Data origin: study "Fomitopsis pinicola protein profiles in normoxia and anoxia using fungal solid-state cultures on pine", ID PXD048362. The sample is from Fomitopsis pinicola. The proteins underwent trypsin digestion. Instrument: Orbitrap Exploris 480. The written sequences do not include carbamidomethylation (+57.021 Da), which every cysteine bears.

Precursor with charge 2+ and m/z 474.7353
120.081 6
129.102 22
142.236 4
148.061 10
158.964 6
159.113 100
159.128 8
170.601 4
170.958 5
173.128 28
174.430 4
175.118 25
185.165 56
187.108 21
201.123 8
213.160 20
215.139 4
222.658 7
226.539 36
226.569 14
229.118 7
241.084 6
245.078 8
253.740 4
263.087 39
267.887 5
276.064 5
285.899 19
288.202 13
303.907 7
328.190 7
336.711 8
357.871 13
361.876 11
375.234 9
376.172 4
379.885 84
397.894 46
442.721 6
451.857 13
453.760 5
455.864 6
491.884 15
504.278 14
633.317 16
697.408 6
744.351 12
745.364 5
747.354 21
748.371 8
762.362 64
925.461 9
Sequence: VSEEELSR
Confidence: 0.99
PTMs: none | Molecular formula: C38H65N11O17 | Mass error: +0.1 ppm | Share of listed intensity explained: 29% | Residues the ladder does not order: V1-S2, L6-S7
Interpreted peaks: 159.113 is a2; 762.362 is y6; 175.118 is y1; 187.108 is b2; 633.317 is y5; 504.278 is y4; 744.351 is y6-H2O; 375.234 is y3